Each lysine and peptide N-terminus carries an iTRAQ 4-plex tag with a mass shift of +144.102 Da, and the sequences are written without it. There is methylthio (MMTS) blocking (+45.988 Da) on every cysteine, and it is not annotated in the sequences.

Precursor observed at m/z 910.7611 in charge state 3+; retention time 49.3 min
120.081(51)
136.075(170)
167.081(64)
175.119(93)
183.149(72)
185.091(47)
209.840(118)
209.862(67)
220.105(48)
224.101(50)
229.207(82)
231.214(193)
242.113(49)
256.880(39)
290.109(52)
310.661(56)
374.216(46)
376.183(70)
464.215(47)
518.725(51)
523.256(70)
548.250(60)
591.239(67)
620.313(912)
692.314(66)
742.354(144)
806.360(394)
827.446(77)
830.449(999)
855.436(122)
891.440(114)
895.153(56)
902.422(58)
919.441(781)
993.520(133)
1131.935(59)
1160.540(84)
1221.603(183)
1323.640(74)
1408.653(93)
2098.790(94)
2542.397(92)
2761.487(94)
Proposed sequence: M[+15.9949]QQGSGGLPSGYGEGGNYPLPGSGFR
Assignment confidence: very likely
Mods: oxidation on M1
Chemical formula: C115[13C]3H176N33[15N]O39S
Error: -0.4 ppm
Cleavages seen: 10 of 25
Peak assignments: 120.081 [imm(F)], 136.075 [imm(Y)], 167.081 [int(PS-H2O)], 175.119 [y1+], 185.091 [int(PS)], 224.101 [int(PSG-H2O)], 242.113 [int(PSG)], 310.661 [y6++], 523.256 [y5+], 591.239 [int(PSGYGE)], 620.313 [y6+], 692.314 [b5+], 742.354 [b7-CH4SO+], 806.360 [b7+], 830.449 [y8+], 891.440 [a8+], 902.422 [b8-NH3+], 919.441 [b8+], 993.520 [y9+], 1160.540 [b11+], 1221.603 [y12+]

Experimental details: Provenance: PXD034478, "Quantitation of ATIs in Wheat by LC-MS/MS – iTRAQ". Species listed for the study: Triticum aestivum and Triticum turgidum subsp. durum. Amylase/trypsin inhibitors (ATIs) were silenced in common wheat (Bobwhite, by RNAi) and durum wheat (Svevo, by CRISPR-Cas9 editing), and controls and silenced lines were compared by several LC-MS/MS quantitation approaches. In this iTRAQ dataset each durum or common wheat repetition combined the control cultivar (two channels) and one silenced line (two channels) in a 4-plex, fractionated into 12 high-pH fractions. Digestion of the proteins employed trypsin. The data come from Q Exactive HF.